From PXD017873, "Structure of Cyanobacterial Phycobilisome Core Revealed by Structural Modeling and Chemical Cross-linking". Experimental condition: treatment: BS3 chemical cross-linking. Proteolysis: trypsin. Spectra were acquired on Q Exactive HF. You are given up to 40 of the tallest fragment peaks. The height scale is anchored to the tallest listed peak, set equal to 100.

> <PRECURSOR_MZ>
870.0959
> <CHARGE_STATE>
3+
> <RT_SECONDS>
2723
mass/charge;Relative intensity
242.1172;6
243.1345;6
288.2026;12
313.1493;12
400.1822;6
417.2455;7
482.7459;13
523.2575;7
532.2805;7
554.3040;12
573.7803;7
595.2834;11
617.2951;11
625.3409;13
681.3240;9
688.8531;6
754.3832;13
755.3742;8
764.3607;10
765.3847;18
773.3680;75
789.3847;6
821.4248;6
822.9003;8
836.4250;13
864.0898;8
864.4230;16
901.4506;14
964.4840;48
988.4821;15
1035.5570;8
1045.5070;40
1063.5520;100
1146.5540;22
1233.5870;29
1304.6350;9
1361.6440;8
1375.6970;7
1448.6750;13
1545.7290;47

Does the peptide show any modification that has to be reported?
No, nothing to report.

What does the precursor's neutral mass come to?
(m/z − 1.00728) × 3 = 2607.266 Da.

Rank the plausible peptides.
- LESGAHGIAQVPSGASTGSFEAHELR (very strong)

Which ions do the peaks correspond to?
1063.5520 is b11, 773.3680 is y15^2, 964.4840 is b10, 1545.7290 is y15, 1045.5070 is y9, 1233.5870 is y11, 1146.5540 is y10, 765.3847 is b8, 864.4230 is prec-17^3, 988.4821 is y8, 901.4506 is y7, 836.4250 is b9, 482.7459 is b10^2, 1448.6750 is y14, 625.3409 is y5, 754.3832 is y6, 313.1493 is int PSGA, 554.3040 is y4, 288.2026 is y2, 617.2951 is y11^2, 595.2834 is b6, 764.3607 is y15-18^2, 1304.6350 is prec^2, 681.3240 is y13^2, 1361.6440 is y13, 864.0898 is prec-18^3, 822.9003 is y16^2, 1035.5570 is a11, 532.2805 is b11^2, 417.2455 is y3, 573.7803 is y10^2, 1375.6970 is b15, 523.2575 is y9^2, 789.3847 is y24^3, 243.1345 is b2, 400.1822 is int PSGAS